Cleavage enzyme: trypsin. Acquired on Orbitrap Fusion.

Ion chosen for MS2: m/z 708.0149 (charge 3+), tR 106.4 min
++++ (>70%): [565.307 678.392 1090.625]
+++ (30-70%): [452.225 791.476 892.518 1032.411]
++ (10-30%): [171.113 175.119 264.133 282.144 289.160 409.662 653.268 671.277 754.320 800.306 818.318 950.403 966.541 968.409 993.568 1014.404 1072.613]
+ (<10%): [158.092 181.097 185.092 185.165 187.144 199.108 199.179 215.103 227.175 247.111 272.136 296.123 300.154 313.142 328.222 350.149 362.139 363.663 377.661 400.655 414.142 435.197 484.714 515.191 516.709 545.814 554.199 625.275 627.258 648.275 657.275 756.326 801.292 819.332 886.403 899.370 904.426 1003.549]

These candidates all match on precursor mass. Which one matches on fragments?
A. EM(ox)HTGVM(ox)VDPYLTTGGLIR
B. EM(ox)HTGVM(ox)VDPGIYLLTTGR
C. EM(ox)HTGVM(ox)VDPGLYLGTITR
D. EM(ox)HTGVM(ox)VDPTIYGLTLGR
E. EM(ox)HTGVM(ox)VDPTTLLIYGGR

Pick E, EM(ox)HTGVM(ox)VDPTTLLIYGGR. In terms of matched b and y ions, the counts are 11 for A, 11 for B, 11 for C, 12 for D and 17 for E.

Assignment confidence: 0.99
Annotated peaks:
ion	m/z
y1	175.119
y3	289.160
y4	452.225
y5	565.307
y6	678.392
y7	791.476
y8	892.518
y9	993.568
y10	1090.625
y10++	545.814
b3	414.142
b4	515.191
b6	671.277
b7	818.318
b7++	409.662
b9	1032.411
b9++	516.709
y1-NH3	158.092
y3-NH3	272.136
y4-NH3	435.197
y10-H2O	1072.613
b5-H2O	554.199
b6-H2O	653.268
b7-CH4SO	754.320
b7-H2O	800.306
b7-H2O++	400.655
b8-H2O	899.370
b9-CH4SO	968.409
b9-H2O	1014.404
b12-H2O++	657.275
int PT-CO	171.113
int PT-H2O	181.097
int PT	199.108
int LL-CO	199.179
int VD	215.103
int LL	227.175
int VM(ox)	247.111
int PTT-H2O	282.144
int PTT	300.154
int TLL	328.222
int M(ox)VD	362.139